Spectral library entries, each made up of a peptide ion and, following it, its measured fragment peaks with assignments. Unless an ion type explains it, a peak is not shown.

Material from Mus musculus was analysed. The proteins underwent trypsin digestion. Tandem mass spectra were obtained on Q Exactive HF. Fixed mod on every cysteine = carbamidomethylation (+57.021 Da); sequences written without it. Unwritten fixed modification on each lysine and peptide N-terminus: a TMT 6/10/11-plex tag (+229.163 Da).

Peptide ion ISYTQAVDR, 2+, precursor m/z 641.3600
101.07	132 "imm Q"
112.09	83 "imm R-NH3"
136.08	157 "imm Y"
158.09	140 "y1-NH3"
175.12	673 "y1"
230.17	999 "intact tag"
273.12	93 "y2-NH3"
290.15	36 "y2"
301.15	52 "int. TQA"
315.26	144 "a1"
343.25	142 "b1"
430.29	117 "b2"
460.25	34 "y4"
565.36	48 "a3"
593.35	137 "b3"
676.39	71 "b4-H2O"
694.40	115 "b4"
794.46	39 "a5"
804.45	37 "b5-H2O"
822.46	157 "b5"
852.42	34 "y7"
893.50	104 "b6"
939.46	157 "y8"
Match confidence: high, 90%

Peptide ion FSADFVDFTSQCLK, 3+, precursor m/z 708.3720
101.07	70 "imm Q"
120.08	999 "imm F"
133.04	40 "imm C(cam)"
215.10	43 "int. VD"
216.10	62 "int. SQ"
230.17	553 "intact tag"
231.11	35 "int. FT-H2O"
235.11	125 "int. DF-CO"
249.12	38 "int. FT"
263.10	40 "int. DF"
349.24	45 "a1"
376.28	758 "y1"
377.24	117 "b1"
464.27	83 "b2"
489.36	363 "y2"
535.31	71 "b3"
649.39	312 "y3"
650.34	950 "b4"
760.42	81 "y4-NH3"
769.41	78 "a5"
777.45	79 "y4"
797.40	477 "b5"
864.48	120 "y5"
896.47	109 "b6"
1011.50	465 "b7"
Match confidence: very high, 99%

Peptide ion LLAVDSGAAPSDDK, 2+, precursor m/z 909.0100
157.10	36 "int. PS-CO"
185.09	44 "int. PS"
230.17	999 "intact tag"
315.26	228 "a1"
343.25	455 "b1"
376.28	486 "y1"
415.15	40 "int. PSDD"
428.35	69 "a2"
456.34	360 "b2"
491.30	251 "y2"
499.38	67 "a3"
527.38	404 "b3"
598.45	38 "a4"
606.33	35 "y3"
626.45	117 "b4"
741.47	246 "b5"
772.41	33 "y5-H2O"
790.42	397 "y5"
828.50	56 "b6"
861.45	107 "y6"
885.53	115 "b7"
928.57	41 "a8"
932.49	16 "y7"
956.57	155 "b8"
989.51	31 "y8"
1027.60	82 "b9"
1076.55	101 "y9"
1191.58	65 "y10"
1326.71	14 "b12"
1361.67	34 "y12"
Match confidence: very high, 99%

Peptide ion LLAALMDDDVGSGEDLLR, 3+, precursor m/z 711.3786
104.05	250 "imm M"
158.09	50 "y1-NH3"
175.12	289 "y1"
187.07	36 "int. GE"
201.12	40 "int. DL-CO"
203.07	50 "int. DD-CO"
229.12	42 "int. DL"
230.17	315 "intact tag"
231.06	99 "int. DD"
247.07	65 "int. MD"
271.18	51 "y2-NH3"
274.10	36 "int. SGE"
288.20	52 "y2"
302.10	69 "int. GED"
315.26	100 "a1"
343.25	291 "b1"
346.09	72 "int. DDD"
362.10	53 "int. MDD"
401.29	234 "y3"
428.34	47 "a2"
456.34	314 "b2"
477.13	53 "int. MDDD"
516.32	86 "y4"
527.38	527 "b3"
570.42	70 "a4"
598.41	999 "b4"
702.38	125 "y6"
789.41	107 "y7"
828.42	68 "y8-H2O"
842.54	53 "b6"
846.43	519 "y8"
945.50	94 "y9"
957.57	43 "b7"
1060.53	39 "y10"
1187.62	124 "b9"
Match confidence: very high, 99%